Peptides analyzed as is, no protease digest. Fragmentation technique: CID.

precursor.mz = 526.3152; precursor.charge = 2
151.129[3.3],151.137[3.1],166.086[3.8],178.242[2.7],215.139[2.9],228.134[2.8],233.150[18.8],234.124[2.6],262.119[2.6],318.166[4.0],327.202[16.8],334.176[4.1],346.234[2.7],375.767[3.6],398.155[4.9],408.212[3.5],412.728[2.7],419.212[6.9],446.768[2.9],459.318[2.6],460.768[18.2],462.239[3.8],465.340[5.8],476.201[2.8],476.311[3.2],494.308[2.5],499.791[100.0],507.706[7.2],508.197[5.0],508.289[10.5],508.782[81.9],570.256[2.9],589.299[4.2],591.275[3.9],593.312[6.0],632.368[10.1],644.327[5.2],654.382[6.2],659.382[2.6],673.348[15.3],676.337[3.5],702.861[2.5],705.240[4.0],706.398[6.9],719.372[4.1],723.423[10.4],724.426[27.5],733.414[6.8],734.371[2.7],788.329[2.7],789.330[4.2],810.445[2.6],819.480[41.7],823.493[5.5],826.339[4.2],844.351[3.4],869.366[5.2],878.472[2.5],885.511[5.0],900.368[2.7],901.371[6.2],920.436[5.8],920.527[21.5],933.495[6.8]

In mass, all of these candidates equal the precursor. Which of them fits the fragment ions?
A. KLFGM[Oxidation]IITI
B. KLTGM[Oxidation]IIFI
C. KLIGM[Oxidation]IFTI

Which one? A, KLFGM[Oxidation]IITI.

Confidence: high, 99%
Peak assignments: 233.15 y2 | 346.23 y3 | 459.32 y4 | 810.45 y7 | 593.31 b5 | 706.40 b6 | 819.48 b7 | 920.53 b8 | 460.77 b8^2 | 215.14 y2-18